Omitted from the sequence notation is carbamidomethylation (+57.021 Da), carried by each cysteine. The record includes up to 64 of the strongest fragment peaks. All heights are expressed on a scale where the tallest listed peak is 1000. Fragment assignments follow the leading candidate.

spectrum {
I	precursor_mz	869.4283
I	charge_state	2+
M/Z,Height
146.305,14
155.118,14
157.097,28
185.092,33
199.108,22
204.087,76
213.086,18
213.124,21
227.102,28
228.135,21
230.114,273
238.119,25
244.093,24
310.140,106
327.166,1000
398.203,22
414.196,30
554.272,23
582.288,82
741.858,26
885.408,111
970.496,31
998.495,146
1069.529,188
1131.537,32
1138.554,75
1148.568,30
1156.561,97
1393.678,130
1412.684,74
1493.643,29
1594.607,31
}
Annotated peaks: 327.166 y3, 230.114 y2, 1069.529 b9, 998.495 b8, 1393.678 b13-18, 885.408 b7, 310.140 y3-17, 1156.561 b10, 582.288 y6, 1138.554 b10-18, 185.092 int. SP, 970.496 a8, 414.196 y4, 157.097 int. SP-28, 244.093 int. DQ, 213.086 y2-17
Suggested sequence: EVDQIYHLASPASPPN
Certainty: good
PTMs: none
Chemical formula: C77H116N20O26
Theoretical neutral mass: 1736.8370 Da
Explained intensity: 83%
Cleavages seen: 7 of 15
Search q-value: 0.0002
From protein: UDP-glucuronic acid decarboxylase 1 (Uxs1, Q91XL3)
Location: 152-167
Species: Mus musculus

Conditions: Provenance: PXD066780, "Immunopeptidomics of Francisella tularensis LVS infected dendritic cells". Enzyme: none (no digestion step). The mass spectrometer used for acquisition was Q Exactive.